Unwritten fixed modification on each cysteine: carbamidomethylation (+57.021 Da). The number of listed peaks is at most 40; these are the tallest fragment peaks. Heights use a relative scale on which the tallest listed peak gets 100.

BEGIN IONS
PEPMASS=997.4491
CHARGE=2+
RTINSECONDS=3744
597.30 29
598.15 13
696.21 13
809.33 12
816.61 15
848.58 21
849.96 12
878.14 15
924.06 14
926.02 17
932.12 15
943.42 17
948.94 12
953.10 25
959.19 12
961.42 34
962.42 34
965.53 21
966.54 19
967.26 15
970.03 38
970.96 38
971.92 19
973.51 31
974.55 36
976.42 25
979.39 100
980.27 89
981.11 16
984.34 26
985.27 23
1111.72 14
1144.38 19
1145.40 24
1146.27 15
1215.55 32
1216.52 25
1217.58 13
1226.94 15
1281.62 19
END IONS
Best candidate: MEDSGCVAGDYLVYVSTK (90%)
Molecular formula: C85H132N20O31S2
Error: +1.4 ppm
Intensity explained: 16%
Bonds covered: 6 of 17
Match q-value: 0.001
Neutral mass: 1992.884 Da
Fragment assignments:
1215.55 y11
597.30 y5
1216.52 y11 M+1
1144.38 y10
932.12 y17++
696.21 y6
598.15 y5 M+1
809.33 y7

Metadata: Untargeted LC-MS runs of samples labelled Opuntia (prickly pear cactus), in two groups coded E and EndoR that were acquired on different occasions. Protein digestion was performed with trypsin. Tandem mass spectra were obtained by CID. Expect fragment mass errors of up to 0.5 m/z.